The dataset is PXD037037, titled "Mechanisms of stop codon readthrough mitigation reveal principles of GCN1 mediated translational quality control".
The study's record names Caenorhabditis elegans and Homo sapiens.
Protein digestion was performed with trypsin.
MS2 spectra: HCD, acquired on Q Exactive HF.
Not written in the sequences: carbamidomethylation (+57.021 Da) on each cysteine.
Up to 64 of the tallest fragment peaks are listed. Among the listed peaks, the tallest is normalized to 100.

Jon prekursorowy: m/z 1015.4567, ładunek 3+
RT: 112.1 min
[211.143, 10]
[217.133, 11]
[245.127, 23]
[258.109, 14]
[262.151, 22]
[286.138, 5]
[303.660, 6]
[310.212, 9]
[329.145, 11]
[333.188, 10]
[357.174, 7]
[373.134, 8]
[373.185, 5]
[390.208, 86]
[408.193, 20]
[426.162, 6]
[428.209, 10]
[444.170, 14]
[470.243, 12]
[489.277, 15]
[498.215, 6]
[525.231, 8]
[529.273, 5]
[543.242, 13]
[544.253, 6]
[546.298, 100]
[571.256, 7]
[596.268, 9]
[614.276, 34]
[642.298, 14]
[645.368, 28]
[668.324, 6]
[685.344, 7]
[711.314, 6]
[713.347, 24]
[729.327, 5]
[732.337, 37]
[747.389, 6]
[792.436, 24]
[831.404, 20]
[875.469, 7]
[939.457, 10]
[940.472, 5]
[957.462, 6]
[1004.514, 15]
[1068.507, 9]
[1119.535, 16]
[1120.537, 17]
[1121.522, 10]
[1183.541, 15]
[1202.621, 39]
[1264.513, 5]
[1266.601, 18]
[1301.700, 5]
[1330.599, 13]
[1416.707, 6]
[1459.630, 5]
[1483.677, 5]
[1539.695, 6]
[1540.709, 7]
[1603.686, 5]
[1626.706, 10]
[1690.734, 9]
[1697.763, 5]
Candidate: AVAGEADVPFYYASGSEFDEM(ox)FVGVGASR (0.95)
Modified residues: oxidation on M21 | Elemental formula: C136H194N32O46S | Intensity explained: 71% | From protein: ATP-dependent zinc metalloprotease YME1L1 (YME1L1, Q96TA2) | Location: 391-419
Fragment assignments:
ion	m/z
y2	262.151
y3	333.188
y4	390.208
y5	489.277
y6	546.298
y7	645.368
y8	792.436
y9	939.457
y9^2	470.243
y10	1068.507
y11	1183.541
y12	1330.599
y13	1459.630
y15	1603.686
y16	1690.734
b5	428.209
b7	614.276
b8	713.347
b10	957.462
b11	1120.537
y2-17	245.127
y4-17	373.185
y6-17	529.273
y9-64	875.469
y10-64	1004.514
y11-64	1119.535
y12-64	1266.601
y15-64	1539.695
y17-64	1697.763
b7-18	596.268
int. AGE	258.109
int. ADV	286.138
int. AGEA	329.145
int. VAGE	357.174
int. GEAD	373.134
int. PFY	408.193
int. PFYY	571.256
int. PFYYAS	729.327
y15-64 13C	1540.709